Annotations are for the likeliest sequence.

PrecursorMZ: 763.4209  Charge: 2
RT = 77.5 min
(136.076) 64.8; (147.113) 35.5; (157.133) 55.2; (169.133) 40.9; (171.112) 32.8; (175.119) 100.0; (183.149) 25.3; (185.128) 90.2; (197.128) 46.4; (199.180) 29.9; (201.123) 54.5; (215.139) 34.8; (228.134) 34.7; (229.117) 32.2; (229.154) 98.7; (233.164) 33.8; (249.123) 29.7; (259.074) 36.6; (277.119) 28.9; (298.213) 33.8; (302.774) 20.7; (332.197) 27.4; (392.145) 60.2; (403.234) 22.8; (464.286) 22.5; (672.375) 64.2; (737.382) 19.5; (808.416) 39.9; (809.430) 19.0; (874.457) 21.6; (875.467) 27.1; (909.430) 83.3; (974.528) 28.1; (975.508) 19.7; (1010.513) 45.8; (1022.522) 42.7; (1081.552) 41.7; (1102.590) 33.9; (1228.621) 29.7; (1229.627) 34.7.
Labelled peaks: 147.113 y1 +K; 808.416 y8; 1010.513 y10 +TT; 1081.552 y11 +A; 1228.621 y12 +F; 185.128 b2 +LA; 298.213 b3 +I; 201.123 y2-NH3; 157.133 a2; 332.197 internal-AIF; 403.234 internal-AIFA; 136.076 imm. Y; 1229.627 y12 M+1
Hits: {"LAIFATTGYLADAAK": "probable, 90%"}
Formula: C71H112N16O21
Monoisotopic mass: 1524.8188 Da
Mass error: +5.5 ppm
Matched intensity: 35%
Cleavages seen: 6 of 14
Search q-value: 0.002
Measured neutral mass: 1524.827 Da
Order taken from the database: L1-A2, G8-A14

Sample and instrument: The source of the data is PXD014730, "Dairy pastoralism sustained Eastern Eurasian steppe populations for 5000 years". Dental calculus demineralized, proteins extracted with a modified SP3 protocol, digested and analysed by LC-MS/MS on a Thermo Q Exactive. Recorded for this sample: organism: Homo sapiens (ancient); material: dental calculus; extract: demineralized, SP3 protein extraction. Digestion: trypsin. Instrument for these spectra: Q Exactive.